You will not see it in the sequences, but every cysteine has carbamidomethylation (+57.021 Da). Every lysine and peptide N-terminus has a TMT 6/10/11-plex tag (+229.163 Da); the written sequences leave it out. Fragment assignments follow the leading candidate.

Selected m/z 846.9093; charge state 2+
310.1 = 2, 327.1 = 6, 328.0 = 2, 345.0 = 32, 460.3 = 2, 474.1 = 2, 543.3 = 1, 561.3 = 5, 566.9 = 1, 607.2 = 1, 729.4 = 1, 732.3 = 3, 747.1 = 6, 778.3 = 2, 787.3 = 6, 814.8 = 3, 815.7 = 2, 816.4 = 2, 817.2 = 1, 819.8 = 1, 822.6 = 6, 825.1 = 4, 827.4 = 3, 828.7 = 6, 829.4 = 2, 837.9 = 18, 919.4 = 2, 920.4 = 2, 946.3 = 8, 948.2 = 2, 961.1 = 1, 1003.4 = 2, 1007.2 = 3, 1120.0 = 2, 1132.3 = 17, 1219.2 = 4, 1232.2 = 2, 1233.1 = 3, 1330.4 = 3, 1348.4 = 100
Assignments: 345.0 is y3+ +PQT; 474.1 is y4+ +E; 561.3 is y5+ +S; 747.1 is y7+ +GE; 732.3 is b5+; 946.3 is b7+ +LT; 1003.4 is b8+ +G; 1132.3 is b9+ +E; 1219.2 is b10+ +S; 1348.4 is b11+ +E; 327.1 is y3-H2O+; 1232.2 is y12-NH3+; 827.4 is b6-H2O+; 1330.4 is b11-H2O+; 837.9 is precursor-H2O++
Best match: VDNSSLTGESEPQT
Conf.: fairly confident, 90%
PTMs: only the fixed ones
Error: -0.7 ppm
Cleavages seen: 6 of 13
Measured neutral mass: 1691.804 Da
Peptide ends: one end was not made by the enzyme
Residues the ladder does not order: V1-S5, L6-T7, P12-T14

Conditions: Organism(s): Mus musculus. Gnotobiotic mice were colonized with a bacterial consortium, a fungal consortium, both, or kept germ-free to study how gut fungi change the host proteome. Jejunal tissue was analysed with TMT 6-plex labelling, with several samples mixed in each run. Recorded for this sample: material: jejunal tissue. The sample was digested using trypsin. The mass spectrometer used was Orbitrap Fusion Lumos, with CID as the fragmentation method. Expect fragment mass errors of up to 0.5 m/z.